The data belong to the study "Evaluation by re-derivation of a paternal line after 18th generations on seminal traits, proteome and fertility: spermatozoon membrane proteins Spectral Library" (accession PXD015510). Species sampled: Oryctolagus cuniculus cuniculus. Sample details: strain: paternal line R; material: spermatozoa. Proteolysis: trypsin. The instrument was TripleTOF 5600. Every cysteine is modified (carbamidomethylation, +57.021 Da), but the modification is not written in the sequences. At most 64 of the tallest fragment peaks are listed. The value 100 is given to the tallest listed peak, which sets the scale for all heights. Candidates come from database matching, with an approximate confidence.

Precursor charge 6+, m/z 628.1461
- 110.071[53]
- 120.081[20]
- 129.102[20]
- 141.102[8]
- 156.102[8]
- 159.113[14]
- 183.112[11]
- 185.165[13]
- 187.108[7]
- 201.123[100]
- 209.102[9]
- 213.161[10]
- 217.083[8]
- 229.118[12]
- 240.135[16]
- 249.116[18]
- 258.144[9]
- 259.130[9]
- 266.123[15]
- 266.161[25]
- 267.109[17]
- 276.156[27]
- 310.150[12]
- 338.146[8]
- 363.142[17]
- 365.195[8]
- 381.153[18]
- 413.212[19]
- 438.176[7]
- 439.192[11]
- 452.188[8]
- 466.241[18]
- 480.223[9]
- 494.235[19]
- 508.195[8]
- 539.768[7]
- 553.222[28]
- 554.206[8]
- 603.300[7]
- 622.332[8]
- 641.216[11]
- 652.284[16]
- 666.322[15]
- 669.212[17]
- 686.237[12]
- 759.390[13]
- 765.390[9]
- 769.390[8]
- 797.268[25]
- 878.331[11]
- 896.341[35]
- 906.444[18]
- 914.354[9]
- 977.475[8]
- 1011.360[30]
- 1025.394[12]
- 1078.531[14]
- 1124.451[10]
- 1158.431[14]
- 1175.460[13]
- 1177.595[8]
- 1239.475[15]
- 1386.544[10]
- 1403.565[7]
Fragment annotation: {"276.16": "y2 +KE", "413.21": "y3 +H", "769.39": "y6 +ENI", "906.44": "y7 +H", "977.48": "y8 +A", "1078.53": "y9 +T", "539.77": "y9++", "1177.60": "y10 +V", "229.12": "b2 +DL", "1124.45": "b10", "1239.48": "b11 +D", "1386.54": "b12 +F", "258.14": "y2-H2O", "259.13": "y2-NH3", "622.33": "y5-H2O", "201.12": "a2", "310.15": "internal TAH", "338.15": "internal AHE", "365.20": "internal HQV", "381.15": "internal DHQ", "438.18": "internal GDHQ", "439.19": "internal TAHE", "452.19": "internal AHEN", "480.22": "internal DHQV", "494.24": "internal HENI", "110.07": "immonium H", "120.08": "immonium F"}
Suggested sequence: DLDEDGDHQVDFKEFLSLLASVLVTAHENIHKE
Certainty: 90%
Monoisotopic mass: 3762.8377 Da
Matched intensity: 46%
Protein: Protein S100-A12 (S100A12, O77791)
Organism: Oryctolagus cuniculus
Precursor neutral mass: 3762.833 Da